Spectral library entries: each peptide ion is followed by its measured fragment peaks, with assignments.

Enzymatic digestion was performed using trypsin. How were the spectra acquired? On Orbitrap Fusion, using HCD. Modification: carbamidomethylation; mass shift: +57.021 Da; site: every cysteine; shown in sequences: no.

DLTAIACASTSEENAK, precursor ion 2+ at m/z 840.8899
147.112 17 y1
169.133 23
171.149 35
173.092 15
173.467 15
175.118 18
187.144 18
197.128 16
199.144 25
201.123 61 a2
202.082 51
216.097 21
229.118 40 b2
243.108 17
284.160 15
285.119 76
289.132 15
303.130 63
307.143 15
312.155 62 b3-18
315.166 15 y3-17
330.165 32 b3
332.192 16 y3
346.183 15
383.192 99 b4-18
398.203 23
401.203 47 b4
532.247 64
677.308 15 y6
679.324 17
728.393 16
744.326 68
747.337 15
748.339 28
750.358 39
778.356 18 y7
790.417 17
842.540 22
863.445 21
865.388 36 y8
875.365 33
904.469 41
936.425 35 y9
964.492 48
1003.537 17
1004.407 45
1008.421 28
1033.509 16
1077.572 15
1096.454 54 y10
1117.583 20
1131.562 16
1132.564 18
1167.490 100 y11
1170.500 25
1174.512 33
1178.515 14
1178.626 14
1261.544 74
1264.553 28
1265.557 42
1266.560 42
1280.573 28 y12
1317.693 37
Match probability: 99%